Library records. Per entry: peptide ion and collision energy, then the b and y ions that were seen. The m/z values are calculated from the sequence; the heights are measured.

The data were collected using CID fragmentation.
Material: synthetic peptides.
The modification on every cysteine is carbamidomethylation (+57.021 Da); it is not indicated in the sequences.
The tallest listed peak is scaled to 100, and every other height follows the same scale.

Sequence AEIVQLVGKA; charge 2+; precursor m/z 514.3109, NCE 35
201.09	9	b2
218.15	3	y2
275.17	25	y3
314.17	11	b3
374.24	8	y4
413.24	26	b4
414.27	7	y8++
469.79	100	b9++
478.79	2	y9++
487.32	5	y5
541.30	24	b5
615.38	10	y6
654.38	25	b6
714.45	11	y7
753.45	54	b7
810.47	13	b8
827.53	15	y8
938.57	3	b9

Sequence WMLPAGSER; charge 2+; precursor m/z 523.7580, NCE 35
308.66	2	y6++
318.13	45	b2
365.20	13	y7++
430.72	1	y8++
431.21	45	b3
448.22	2	y4
519.25	1	y5
599.30	1	b5
616.30	100	y6
729.39	63	y7
860.43	3	y8

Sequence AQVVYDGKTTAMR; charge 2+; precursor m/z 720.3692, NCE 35
299.17	27	b3
306.16	2	y2
377.20	3	y3
382.71	3	y7++
398.24	9	b4
440.22	3	y8++
478.24	9	y4
521.75	13	y9++
561.30	6	b5
571.29	45	y10++
579.29	27	y5
620.82	73	y11++
676.33	16	b6
684.85	7	y12++
707.39	5	y6
764.41	55	y7
861.45	5	b8
879.44	59	y8
962.49	4	b9
1042.50	100	y9
1063.54	1	b10
1134.58	2	b11
1141.57	49	y10
1240.64	23	y11
1265.62	3	b12

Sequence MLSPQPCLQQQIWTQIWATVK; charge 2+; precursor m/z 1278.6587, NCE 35
418.27	2	y4
557.28	3	b5
604.35	10	y5
717.43	4	y6
845.49	4	y7
927.44	3	b8
946.54	10	y8
1000.52	47	y16++
1055.50	6	b9
1064.55	2	y17++
1113.08	100	y18++
1132.61	23	y9
1156.60	56	y19++
1183.56	4	b10
1245.70	9	y10
1311.62	2	b11
1373.76	8	y11
1424.70	9	b12
1501.82	9	y12
1610.78	4	b13
1629.87	8	y13
1711.83	2	b14
1742.96	4	y14
1839.89	2	b15
1952.97	3	b16

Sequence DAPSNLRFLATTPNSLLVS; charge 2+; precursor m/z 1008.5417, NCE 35
507.77	2	b9++
593.81	5	b11++
598.28	2	b6
692.86	2	b13++
709.90	1	y13++
729.41	17	y7
749.89	1	b14++
754.38	6	b7
793.40	2	b15++
823.47	3	y15++
830.46	15	y8
849.94	16	b16++
866.98	2	y16++
901.45	8	b8
906.49	57	b17++
915.51	32	y17++
931.51	7	y9
951.03	2	y18++
956.02	100	b18++
1014.54	9	b9
1085.57	21	b10
1115.63	2	y11
1186.62	29	b11
1262.70	2	y12
1287.67	39	b12
1418.80	2	y13
1498.76	2	b14
1698.88	3	b16

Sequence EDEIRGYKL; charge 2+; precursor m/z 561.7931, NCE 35
245.08	13	b2
260.20	7	y2
374.12	12	b3
375.24	10	y6++
423.26	2	y3
432.20	1	b7++
439.76	15	y7++
480.28	4	y4
487.20	25	b4
496.25	100	b8++
636.38	9	y5
643.30	8	b5
700.33	3	b6
749.47	12	y6
863.39	49	b7
878.51	10	y7
991.48	9	b8

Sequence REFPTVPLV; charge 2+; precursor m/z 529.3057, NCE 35
231.17	2	y2
328.22	74	y3
414.22	14	b7++
427.29	1	y4
433.22	2	b3
470.77	16	b8++
625.39	2	y6
730.39	100	b6
940.53	5	b8

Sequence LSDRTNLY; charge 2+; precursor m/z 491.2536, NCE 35
182.08	48	y1
201.12	9	b2
295.17	11	y2
316.15	2	b3
344.17	2	b6++
391.20	9	y6++
400.72	31	b7++
409.21	5	y3
472.25	4	b4
510.26	2	y4
573.30	4	b5
666.36	3	y5
687.34	18	b6
781.38	29	y6
800.43	100	b7

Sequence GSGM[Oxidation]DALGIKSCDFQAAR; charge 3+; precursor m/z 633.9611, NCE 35
317.19	5	y3
349.12	4	b4
434.19	2	y7++
445.25	7	y4
464.14	4	b5
477.71	4	y8++
517.25	13	b11++
535.18	6	b6
541.76	71	y9++
592.32	16	y5
597.27	3	b12++
598.30	22	y10++
626.81	100	y11++
648.27	7	b7
654.78	4	b13++
683.35	44	y12++
705.29	4	b8
707.35	11	y6
718.87	37	y13++
728.32	3	b14++
776.38	59	y14++
792.35	4	b15++
818.37	14	b9
827.86	6	b16++
849.90	23	y15++
863.38	2	b17++
867.38	4	y7
878.41	39	y16++
921.93	1	y17++
946.47	1	b10
954.41	13	y8
1082.50	1	y9

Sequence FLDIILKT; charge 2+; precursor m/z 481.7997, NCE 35
248.16	15	y2
261.16	37	b2
351.72	4	y6++
361.24	13	y3
376.19	23	b3
422.27	64	b7++
474.33	23	y4
489.27	12	b4
587.41	13	y5
602.35	28	b5
702.44	100	y6
715.44	62	b6
815.52	6	y7
843.53	45	b7